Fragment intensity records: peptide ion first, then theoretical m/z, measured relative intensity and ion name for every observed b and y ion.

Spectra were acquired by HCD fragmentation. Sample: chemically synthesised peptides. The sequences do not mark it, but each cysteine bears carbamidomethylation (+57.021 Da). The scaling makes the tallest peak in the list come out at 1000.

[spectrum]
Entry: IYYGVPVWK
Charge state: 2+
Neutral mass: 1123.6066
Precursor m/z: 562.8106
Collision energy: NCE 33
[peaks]
147.113; 60 "y1"
277.155; 230 "b2"
333.192; 380 "y2"
432.261; 30 "y3"
440.218; 20 "b3"
497.239; 10 "b4"
529.313; 1000 "y4"
628.382; 60 "y5"
685.403; 330 "y6"
848.466; 700 "y7"
1011.530; 150 "y8"

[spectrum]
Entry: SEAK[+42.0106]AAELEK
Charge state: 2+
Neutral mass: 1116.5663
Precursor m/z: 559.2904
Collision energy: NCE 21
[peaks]
147.113; 160 "y1"
217.082; 630 "b2"
276.155; 80 "y2"
288.119; 190 "b3"
389.239; 110 "y3"
415.735; 100 "y7^2+"
451.253; 1000 "y8^2+"
458.225; 380 "b4"
515.774; 30 "y9^2+"
518.282; 150 "y4"
529.262; 120 "b5"
589.319; 340 "y5"
600.299; 70 "b6"
660.356; 850 "y6"
729.341; 30 "b7"
830.462; 380 "y7"
842.425; 60 "b8"
901.499; 890 "y8"
971.468; 110 "b9"

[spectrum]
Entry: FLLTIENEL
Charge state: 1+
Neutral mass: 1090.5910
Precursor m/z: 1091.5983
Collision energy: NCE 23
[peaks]
261.160; 70 "b2"
374.244; 100 "b3"
375.187; 60 "y3"
475.292; 360 "b4"
504.230; 160 "y4"
588.376; 370 "b5"
617.314; 300 "y5"
717.418; 410 "b6"
718.362; 350 "y6"
831.461; 470 "b7"
960.504; 1000 "b8"

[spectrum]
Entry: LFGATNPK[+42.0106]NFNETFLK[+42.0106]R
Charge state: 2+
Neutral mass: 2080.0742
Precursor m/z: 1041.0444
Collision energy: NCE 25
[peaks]
175.119; 210 "y1"
261.160; 40 "b2"
318.181; 100 "b3"
345.224; 160 "y2"
389.218; 90 "b4"
458.309; 150 "y3"
490.266; 70 "b5"
604.309; 320 "b6"
605.377; 100 "y4"
701.362; 30 "b7"
706.425; 180 "y5"
739.394; 620 "y11^2+"
796.415; 160 "y12^2+"
835.467; 100 "y6"
846.939; 70 "y13^2+"
871.467; 100 "b8"
882.457; 20 "y14^2+"
910.968; 170 "y15^2+"
949.510; 270 "y7"
984.502; 40 "y16^2+"
985.510; 80 "b9"
1096.579; 270 "y8"
1132.579; 50 "b10"
1210.621; 330 "y9"
1246.621; 20 "b11"
1375.664; 30 "b12"
1380.727; 60 "y10"
1477.780; 1000 "y11"
1591.823; 180 "y12"
1692.870; 50 "y13"
1820.929; 10 "y15"
1906.970; 20 "b16"